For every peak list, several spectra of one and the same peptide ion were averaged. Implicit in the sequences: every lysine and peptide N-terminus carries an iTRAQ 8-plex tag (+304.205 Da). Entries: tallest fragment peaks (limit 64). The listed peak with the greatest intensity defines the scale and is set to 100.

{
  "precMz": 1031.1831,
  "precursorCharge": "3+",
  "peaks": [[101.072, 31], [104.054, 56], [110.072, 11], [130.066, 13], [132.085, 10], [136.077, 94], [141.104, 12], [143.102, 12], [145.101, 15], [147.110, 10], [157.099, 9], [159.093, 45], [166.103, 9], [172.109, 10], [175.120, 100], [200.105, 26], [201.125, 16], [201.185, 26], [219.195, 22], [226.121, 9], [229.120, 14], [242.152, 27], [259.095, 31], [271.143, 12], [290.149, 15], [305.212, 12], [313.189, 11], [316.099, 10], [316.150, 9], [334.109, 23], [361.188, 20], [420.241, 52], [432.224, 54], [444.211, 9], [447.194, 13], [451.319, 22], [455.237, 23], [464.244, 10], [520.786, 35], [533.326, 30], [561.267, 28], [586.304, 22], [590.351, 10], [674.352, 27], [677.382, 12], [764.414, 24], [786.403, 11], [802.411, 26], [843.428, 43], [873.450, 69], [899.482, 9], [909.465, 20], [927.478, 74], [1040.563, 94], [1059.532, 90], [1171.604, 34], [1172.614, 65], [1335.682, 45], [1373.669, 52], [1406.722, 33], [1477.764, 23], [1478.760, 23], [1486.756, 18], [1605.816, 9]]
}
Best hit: DIGSSYLMSDLQAAYLWAQLEAADR
Certainty: confident
Also possible: none found
Molecular formula: C130[13C]7H211N34[15N]O44S
Matched intensity: 81%
Cleavages seen: 23 of 24
Protein match: dTDP-4-amino-4,6-dideoxygalactose transaminase (wecE, P27833)
Protein positions: 228-252
Organism: Escherichia coli
Peak annotations:
101.072: Q immonium
104.054: M immonium
136.077: Y immonium
159.093: W immonium
172.109: int. QA-CO
175.120: y1
200.105: int. QA
201.125: int. DL-CO
229.120: int. DL
242.152: int. LQ
271.143: int. QAA
290.149: y2
305.212: intact tag
313.189: int. LQA
316.099: int. MSD-H2O
316.150: int. SDL
334.109: int. MSD
361.188: y3
420.241: b1
432.224: y4
444.211: int. SDLQ
447.194: int. LMSD
533.326: b2
561.267: y5
590.351: b3
674.352: y6
677.382: b4
764.414: b5
802.411: y7
873.450: y8
899.482: a6
909.465: b6-H2O
927.478: b6
1040.563: b7
1059.532: y9
1171.604: b8
1172.614: y10
1335.682: y11
1373.669: b10
1406.722: y12
1477.764: y13
1478.760: y13 M+1
1486.756: b11
1605.816: y14

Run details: Origin (species): Escherichia coli. MS2 fragmentation method: HCD.